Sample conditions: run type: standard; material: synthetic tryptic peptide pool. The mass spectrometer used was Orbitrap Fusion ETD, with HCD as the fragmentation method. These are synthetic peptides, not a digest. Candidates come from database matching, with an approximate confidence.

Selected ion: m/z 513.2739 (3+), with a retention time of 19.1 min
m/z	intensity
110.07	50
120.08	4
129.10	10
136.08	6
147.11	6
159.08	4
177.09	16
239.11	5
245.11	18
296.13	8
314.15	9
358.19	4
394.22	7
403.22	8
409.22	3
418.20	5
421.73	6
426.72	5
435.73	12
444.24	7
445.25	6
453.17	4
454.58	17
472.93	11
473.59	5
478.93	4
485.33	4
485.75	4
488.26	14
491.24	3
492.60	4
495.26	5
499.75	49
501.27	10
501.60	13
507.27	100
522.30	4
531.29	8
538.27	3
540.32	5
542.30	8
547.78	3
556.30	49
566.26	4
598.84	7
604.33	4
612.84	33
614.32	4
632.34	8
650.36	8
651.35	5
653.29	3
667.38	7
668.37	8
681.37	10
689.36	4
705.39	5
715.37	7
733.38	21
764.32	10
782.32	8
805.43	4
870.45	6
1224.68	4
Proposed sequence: RSSSLTTHQIIHTG (near certain)
Chemical formula: C64H108N22O22; Precursor mass error: -0.6 ppm; Backbone bonds with an ion: 10 of 13; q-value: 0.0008; Neutral mass: 1536.800 Da; Order taken from the database: R1-S3, T13-G14
Explained peaks: immonium H 110.07 | y2-H2O 159.08 | y2 177.09 | int(TH) 239.11 | y3-H2O 296.13 | y3 314.15 | b7-H2O^2+ 358.19 | y7-H2O^2+ 394.22 | y7^2+ 403.22 | y4-H2O 409.22 | b4 418.20 | b8-H2O^2+ 426.72 | b8^2+ 435.73 | b9-NH3^2+ 491.24 | y9-H2O^2+ 495.26 | b9^2+ 499.75 | precursor-H2O^3+ 507.27 | y5-H2O 522.30 | b5 531.29 | y5 540.32 | b10-NH3^2+ 547.78 | b10^2+ 556.30 | y11^2+ 604.33 | b11^2+ 612.84 | b6-H2O 614.32 | b6 632.34 | y6-H2O 650.36 | y6-NH3 651.35 | y6 668.37 | b12^2+ 681.37 | a7 705.39 | b7-H2O 715.37 | b7 733.38 | y7 805.43 | b8 870.45 | b11 1224.68